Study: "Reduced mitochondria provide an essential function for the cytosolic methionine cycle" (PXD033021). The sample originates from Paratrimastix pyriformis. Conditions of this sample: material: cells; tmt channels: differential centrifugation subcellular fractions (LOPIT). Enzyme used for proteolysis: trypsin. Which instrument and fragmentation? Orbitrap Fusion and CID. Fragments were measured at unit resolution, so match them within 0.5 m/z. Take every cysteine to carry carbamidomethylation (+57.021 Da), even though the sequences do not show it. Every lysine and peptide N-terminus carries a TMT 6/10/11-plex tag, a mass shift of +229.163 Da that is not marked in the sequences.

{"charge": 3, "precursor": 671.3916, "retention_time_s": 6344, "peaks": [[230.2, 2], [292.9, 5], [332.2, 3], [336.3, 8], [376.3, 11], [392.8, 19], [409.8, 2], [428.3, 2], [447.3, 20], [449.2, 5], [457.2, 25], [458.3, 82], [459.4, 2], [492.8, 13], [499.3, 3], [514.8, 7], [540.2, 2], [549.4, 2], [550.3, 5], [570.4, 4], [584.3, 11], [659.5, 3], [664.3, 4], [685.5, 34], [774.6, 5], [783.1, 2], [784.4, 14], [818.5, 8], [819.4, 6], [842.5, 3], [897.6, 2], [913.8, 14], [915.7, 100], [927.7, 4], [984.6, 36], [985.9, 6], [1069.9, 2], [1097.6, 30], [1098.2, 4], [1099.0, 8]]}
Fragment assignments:
376.3 y1
447.3 y2
584.3 y3
292.9 y3++
336.3 y4++
818.5 y5
409.8 y5++
915.7 y6
458.3 y6++
514.8 y7++
550.3 y8++
664.3 y10++
842.5 y14++
428.3 b2
499.3 b3
570.4 b4
685.5 b5
392.8 b6++
457.2 b7++
984.6 b8
492.8 b8++
1097.6 b9
549.4 b9++
774.6 b13-H2O++
Possible peptides: {"VVAADVEAIPFSHAK": 0.99}
Elemental formula: C87[13C]8H152N20[15N]2O25
Precursor error: +1.1 ppm
Intensity explained: 85%
Cleavages seen: 14 of 14
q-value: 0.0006
Stretches of unproven order: none